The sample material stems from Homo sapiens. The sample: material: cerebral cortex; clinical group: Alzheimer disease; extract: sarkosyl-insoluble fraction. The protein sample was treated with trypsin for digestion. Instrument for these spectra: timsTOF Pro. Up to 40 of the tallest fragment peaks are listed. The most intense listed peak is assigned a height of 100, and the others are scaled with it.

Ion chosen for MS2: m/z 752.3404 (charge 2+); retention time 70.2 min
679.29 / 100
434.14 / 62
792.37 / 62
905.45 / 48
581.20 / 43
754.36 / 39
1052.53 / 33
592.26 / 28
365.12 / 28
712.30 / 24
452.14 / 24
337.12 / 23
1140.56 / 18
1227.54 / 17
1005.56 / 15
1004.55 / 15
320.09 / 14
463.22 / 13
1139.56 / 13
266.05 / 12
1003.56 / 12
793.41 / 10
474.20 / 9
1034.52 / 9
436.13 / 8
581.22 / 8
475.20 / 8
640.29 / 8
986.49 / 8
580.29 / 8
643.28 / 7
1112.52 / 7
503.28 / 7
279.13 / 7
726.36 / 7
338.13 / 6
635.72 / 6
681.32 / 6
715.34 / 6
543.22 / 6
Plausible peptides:
* C[Trioxidation]NVSFLLSEDGSGK | good
Formula: C61H98N16O26S; Monoisotopic mass: 1502.6559 Da; Mass error: +6.9 ppm; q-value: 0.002; Precursor neutral mass: 1502.666 Da
Ion assignments: {"y7": 679.29, "b4-H2O": 434.14, "y8": 792.37, "y9": 905.45, "b5-H2O": 581.20, "y10": 1052.53, "y6": 592.26, "b3": 365.12, "b6": 712.30, "b4": 452.14, "a3": 337.12, "y11 M+1": 1140.56, "y5": 463.22, "y11": 1139.56, "b2": 266.05, "y10-H2O": 1034.52}